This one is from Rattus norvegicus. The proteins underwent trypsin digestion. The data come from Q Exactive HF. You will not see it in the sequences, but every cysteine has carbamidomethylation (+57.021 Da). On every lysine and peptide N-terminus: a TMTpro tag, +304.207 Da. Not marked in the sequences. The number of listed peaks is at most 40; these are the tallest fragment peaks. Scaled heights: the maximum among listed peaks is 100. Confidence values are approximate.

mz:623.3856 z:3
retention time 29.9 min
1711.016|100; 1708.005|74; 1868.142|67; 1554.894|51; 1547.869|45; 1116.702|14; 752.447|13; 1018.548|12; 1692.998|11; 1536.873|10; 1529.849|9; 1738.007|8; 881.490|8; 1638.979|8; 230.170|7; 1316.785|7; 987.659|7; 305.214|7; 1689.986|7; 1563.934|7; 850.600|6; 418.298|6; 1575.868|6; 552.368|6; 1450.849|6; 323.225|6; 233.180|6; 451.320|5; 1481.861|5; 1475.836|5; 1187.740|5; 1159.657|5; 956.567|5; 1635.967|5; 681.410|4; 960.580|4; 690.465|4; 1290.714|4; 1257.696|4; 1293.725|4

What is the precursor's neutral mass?
1867.135 Da; that is (m/z − 1.00728) times 3.

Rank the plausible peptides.
LKHEAETK
Probability correct: 0.99
Alternatives: none

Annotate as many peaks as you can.
305.214 (intact tag), 418.298 (b1+), 451.320 (y1+), 552.368 (y2+), 681.410 (y3+), 752.447 (y4+), 850.600 (b2+), 881.490 (y5+), 987.659 (b3+), 1018.548 (y6+), 1116.702 (b4+), 1187.740 (b5+), 1316.785 (b6+), 1450.849 (y7+), 1868.142 (p+)

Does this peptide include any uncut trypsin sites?
Yes: after K2 (1 in all).

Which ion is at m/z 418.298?
What appears at m/z 418.298 is b1+, namely the first residue (L), charge 1+.

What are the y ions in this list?
y1, y2, y3, y4, y5, y6 and y7.